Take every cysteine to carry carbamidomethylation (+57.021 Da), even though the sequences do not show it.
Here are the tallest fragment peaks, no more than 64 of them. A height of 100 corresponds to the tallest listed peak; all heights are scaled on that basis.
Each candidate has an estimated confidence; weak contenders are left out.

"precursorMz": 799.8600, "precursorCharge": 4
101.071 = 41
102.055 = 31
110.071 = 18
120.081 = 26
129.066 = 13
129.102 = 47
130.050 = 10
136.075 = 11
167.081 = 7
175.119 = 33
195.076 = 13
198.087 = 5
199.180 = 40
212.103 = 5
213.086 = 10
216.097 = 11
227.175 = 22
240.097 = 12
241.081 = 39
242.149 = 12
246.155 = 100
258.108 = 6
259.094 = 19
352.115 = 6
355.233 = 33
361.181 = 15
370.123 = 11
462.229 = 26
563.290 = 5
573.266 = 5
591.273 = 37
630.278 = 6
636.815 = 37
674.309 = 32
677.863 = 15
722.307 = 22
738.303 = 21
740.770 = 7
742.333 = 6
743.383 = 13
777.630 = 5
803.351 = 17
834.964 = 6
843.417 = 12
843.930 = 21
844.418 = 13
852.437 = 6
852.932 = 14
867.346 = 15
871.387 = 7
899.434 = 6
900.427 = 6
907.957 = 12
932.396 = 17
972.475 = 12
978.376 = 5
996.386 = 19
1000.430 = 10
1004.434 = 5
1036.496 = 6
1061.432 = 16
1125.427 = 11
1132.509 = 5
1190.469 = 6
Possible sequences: {"ILQLKESRQEEMNSQQEEEEM[Oxidation]ETDAR": 0.90}
Formula: C127H210N38O54S2
Monoisotopic mass: 3195.4296 Da
Precursor error: -5.8 ppm
Source protein: Splicing factor 3B subunit 2 (SF3B2, Q13435)
Precursor neutral mass: 3195.411 Da
Order not fixed by the main ion series: L4-E11, N13-S14, Q16-E17
Fragment assignments:
Q immonium: 101.071
E immonium: 102.055
y1: 175.119
int. SQ-18: 198.087
a2: 199.180
int. SQ: 216.097
b2: 227.175
int. QE-18: 240.097
int. LQ: 242.149
y2: 246.155
int. QE: 258.108
b3: 355.233
y3: 361.181
y4: 462.229
y5-18: 573.266
y5: 591.273
y6-64: 674.309
b11^2+: 677.863
y6: 738.303
b12^2+: 743.383
y7-64: 803.351
b14^2+: 843.930
y7: 867.346
b15-17^2+: 899.434
b15^2+: 907.957
y8-64: 932.396
y8-18: 978.376
y8: 996.386
b17^2+: 1036.496
y9-64: 1061.432
y9: 1125.427
y10-64: 1190.469

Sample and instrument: Organism of origin: Homo sapiens. Sample details: material: peripheral blood mononuclear cells; treatment: inflammatory stimulation plus dexamethasone; extract: nuclear proteins; method: Q Exactive LC-MS/MS. Protein digestion was performed with trypsin. Which fragmentation method? HCD.